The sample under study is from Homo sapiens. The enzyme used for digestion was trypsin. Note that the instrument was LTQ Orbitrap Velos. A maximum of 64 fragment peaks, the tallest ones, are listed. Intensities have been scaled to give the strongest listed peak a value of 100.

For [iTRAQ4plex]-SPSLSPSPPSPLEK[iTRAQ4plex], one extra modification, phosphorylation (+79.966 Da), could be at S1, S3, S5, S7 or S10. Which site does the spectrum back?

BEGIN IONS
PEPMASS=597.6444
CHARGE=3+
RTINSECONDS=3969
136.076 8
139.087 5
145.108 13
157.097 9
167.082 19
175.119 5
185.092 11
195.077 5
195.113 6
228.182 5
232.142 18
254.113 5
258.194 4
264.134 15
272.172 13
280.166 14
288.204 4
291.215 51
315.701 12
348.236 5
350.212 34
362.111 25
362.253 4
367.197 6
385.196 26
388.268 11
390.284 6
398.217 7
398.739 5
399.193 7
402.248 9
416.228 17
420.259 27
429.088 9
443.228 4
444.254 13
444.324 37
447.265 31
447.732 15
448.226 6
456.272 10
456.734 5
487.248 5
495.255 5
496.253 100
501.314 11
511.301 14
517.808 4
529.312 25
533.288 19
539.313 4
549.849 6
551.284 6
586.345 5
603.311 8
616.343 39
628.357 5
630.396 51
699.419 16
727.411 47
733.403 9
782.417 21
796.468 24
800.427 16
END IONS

Localized to S10: [iTRAQ4plex]-SPSLSPSPPS[Phospho]PLEK[iTRAQ4plex]. y6++ at 447.732, y7++ at 496.253 and b7 at 800.427 can be matched with the modification on S10, but not with it on S7. y7++ at 496.253, b5 at 616.343 and b7 at 800.427 can be explained by S10 but not by S5. Evidence: y7++ at 496.253, b4 at 529.312 and b5 at 616.343. Fits S10. Does not fit S3.

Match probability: 99%
Assignments: 496.253 = y7++, 630.396 = y4, 291.215 = y1, 616.343 = b5, 350.212 = y5-H3PO4++, 447.265 = y7-H3PO4++, 420.259 = y2, 529.312 = b4, 362.111 = internal PPS[Phospho], 796.468 = y6-H3PO4, 782.417 = b7-H2O, 167.082 = internal PS-H2O, 232.142 = b1, 416.228 = b3, 800.427 = b7, 699.419 = y5-H3PO4, 447.732 = y6++, 511.301 = b4-H2O, 145.108 = intact tag, 315.701 = y4++, 185.092 = internal PS, 501.314 = a4, 157.097 = internal PS-CO, 402.248 = y2-H2O, 398.217 = b3-H2O, 195.113 = internal PP, 398.739 = y6-H3PO4++, 487.248 = y7-H2O++, 539.313 = y9-H3PO4++